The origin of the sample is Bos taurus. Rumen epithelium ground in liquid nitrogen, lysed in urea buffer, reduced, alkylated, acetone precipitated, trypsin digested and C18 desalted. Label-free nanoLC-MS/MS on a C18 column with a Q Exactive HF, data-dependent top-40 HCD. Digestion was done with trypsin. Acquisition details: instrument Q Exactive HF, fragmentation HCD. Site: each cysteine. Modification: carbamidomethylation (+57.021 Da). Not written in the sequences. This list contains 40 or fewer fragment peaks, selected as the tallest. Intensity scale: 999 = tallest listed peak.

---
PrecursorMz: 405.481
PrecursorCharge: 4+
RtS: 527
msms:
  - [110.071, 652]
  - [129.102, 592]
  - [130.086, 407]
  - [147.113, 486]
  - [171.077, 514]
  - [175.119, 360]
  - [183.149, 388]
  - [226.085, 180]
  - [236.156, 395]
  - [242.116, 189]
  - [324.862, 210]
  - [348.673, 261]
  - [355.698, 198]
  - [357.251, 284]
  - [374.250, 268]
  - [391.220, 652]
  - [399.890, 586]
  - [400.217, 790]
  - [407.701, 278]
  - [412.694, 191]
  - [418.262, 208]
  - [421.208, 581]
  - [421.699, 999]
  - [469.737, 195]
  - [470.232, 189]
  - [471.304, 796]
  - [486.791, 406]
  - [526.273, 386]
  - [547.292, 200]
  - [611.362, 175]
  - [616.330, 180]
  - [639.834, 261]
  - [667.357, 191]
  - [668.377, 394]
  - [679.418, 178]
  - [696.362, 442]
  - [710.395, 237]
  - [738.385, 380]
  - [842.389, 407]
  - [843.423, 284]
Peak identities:
- y1, 175.12
- y3, 374.25
- y4, 471.30
- y4++, 236.16
- y7, 843.42
- y9++, 547.29
- y11++, 639.83
- y12++, 696.36
- y6-H2O, 710.40
- y6-H2O++, 355.70
- Imm-H, 110.07
Candidate: KVLGQHLDQEPAKR (99%)
Modified residues: none
Calculated mass: 1617.8951 Da
Explained intensity: 27%
Precursor neutral mass: 1617.895 Da
Order taken from the database: K1-V2, G4-Q5, H6-L7, D8-E10, A12-K13